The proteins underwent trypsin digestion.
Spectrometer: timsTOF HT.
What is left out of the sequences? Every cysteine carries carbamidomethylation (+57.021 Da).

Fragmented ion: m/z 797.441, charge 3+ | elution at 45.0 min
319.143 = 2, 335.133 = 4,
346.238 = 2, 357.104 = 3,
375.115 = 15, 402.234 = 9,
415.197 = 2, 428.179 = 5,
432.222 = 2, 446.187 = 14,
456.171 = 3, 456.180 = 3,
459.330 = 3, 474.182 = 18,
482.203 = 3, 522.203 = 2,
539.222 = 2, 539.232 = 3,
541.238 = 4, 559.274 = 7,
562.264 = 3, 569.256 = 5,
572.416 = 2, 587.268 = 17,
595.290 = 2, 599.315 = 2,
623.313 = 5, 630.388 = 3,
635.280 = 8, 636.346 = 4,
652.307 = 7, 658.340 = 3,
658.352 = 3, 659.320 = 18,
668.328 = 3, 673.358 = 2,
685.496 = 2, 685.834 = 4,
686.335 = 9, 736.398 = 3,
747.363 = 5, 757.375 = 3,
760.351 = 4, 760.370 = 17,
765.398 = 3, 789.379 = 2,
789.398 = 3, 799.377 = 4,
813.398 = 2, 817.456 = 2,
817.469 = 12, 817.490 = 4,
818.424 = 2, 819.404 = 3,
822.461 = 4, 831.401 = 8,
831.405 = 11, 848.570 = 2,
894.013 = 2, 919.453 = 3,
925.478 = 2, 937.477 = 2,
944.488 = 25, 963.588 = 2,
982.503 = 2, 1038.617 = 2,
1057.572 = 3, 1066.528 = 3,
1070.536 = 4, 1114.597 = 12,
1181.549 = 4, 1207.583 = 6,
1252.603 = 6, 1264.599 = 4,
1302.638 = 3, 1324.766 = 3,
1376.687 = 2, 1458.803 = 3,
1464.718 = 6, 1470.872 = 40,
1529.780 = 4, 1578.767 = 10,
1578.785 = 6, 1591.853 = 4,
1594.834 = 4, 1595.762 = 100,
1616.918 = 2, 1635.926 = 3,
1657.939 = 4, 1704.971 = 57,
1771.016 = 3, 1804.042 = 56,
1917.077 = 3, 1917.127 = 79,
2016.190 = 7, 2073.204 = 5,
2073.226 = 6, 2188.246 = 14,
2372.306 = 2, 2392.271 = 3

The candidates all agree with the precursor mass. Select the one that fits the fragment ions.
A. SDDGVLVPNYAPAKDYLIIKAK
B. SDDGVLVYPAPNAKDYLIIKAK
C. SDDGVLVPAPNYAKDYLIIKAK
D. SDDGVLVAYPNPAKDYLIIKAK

Option D. Matching the b and y ions to the spectrum gives 17 for A, 16 for B, 16 for C and 19 for D.

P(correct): 0.99
Fragment matches: y(4) = 459.330, y(5) = 572.416, y(6) = 685.496, y(7) = 848.570, y(8) = 963.588, y(11)^2+ = 630.388, y(13) = 1470.872, y(14)^2+ = 817.469, y(15) = 1704.971, y(16) = 1804.042, y(17) = 1917.127, y(18) = 2016.190, y(19) = 2073.204, y(20) = 2188.246, b(4) = 375.115, b(5) = 474.182, b(6) = 587.268, b(7) = 686.335, b(8) = 757.375, y(14)-NH3 = 1616.918, y(16)-NH3^2+ = 894.013, b(4)-H2O = 357.104, b(5)-H2O = 456.171, b(6)-H2O = 569.256, b(7)-H2O = 668.328, a(5) = 446.187, a(6) = 559.274, a(7) = 658.340, PNPAKD internal = 623.313
Another precursor seems to contribute: GYNFGILATPCPGTK/2 at m/z 798.39, with b(3) = 335.133, y(4) = 402.234, b(4) = 482.203, b(5) = 539.222, y(5) = 562.264, b(6) = 652.307, y(6) = 659.320, y(7) = 760.370, b(7) = 765.398, y(8) = 831.405, b(9) = 937.477, y(9) = 944.488, y(10) = 1057.572, y(11) = 1114.597